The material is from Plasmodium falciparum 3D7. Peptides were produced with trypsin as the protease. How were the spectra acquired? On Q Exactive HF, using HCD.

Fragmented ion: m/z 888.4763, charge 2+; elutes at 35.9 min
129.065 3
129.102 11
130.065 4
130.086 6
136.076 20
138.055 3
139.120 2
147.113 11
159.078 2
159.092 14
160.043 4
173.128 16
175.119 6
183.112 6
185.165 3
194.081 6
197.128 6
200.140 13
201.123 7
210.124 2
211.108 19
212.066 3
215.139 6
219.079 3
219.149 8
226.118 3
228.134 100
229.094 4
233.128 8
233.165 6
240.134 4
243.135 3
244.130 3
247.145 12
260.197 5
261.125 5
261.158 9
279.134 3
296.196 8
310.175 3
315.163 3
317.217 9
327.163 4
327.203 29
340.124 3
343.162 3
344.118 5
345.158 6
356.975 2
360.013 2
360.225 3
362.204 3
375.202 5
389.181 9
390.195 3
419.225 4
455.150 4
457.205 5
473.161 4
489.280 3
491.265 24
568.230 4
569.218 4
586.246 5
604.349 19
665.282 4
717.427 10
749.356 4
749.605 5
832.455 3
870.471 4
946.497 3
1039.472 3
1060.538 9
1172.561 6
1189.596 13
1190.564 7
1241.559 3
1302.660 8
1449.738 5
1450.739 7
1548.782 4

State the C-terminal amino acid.
K (lysine).

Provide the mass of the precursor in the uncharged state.
1774.938 Da. Working: subtract the proton mass 1.00728 from the m/z, then multiply by 2.

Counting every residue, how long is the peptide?
15 residues long.

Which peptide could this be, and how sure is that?
VQVFIENNDILC[Propionamide]GLK
Confidence: probable, 90%

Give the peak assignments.
y(1)-18 = 129.102; y(1)-17 = 130.086; y(1) = 147.113; a(2) = 200.140; b(2)-18 = 210.124; b(2)-17 = 211.108; internal IE-28 = 215.139; internal VF-28 = 219.149; b(2) = 228.134; internal NN = 229.094; internal FI-28 = 233.165; internal IE = 243.135; internal VF = 247.145; y(2) = 260.197; internal FI = 261.158; b(3)-17 = 310.175; y(3) = 317.217; b(3) = 327.203; internal NDI = 343.162; internal NND = 344.118; internal LC[Propionamide]G = 345.158; internal VFI = 360.225; internal QVF = 375.202; internal NNDI = 457.205; internal ENND = 473.161; y(4) = 491.265; y(5) = 604.349; y(6) = 717.427; y(7) = 832.455; y(8) = 946.497; y(9) = 1060.538; y(10)-17 = 1172.561; y(10) = 1189.596; y(11) = 1302.660; y(12) = 1449.738; y(12) iso1 = 1450.739; y(13) = 1548.782

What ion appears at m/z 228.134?
m/z 228.134 is due to b(2), that is, the first 2 residues (VQ), charge 1+.

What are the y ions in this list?
y1, y2, y3, y4, y5, y6, y7, y8, y9, y10, y11, y12 and y13.

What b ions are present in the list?
b2 and b3.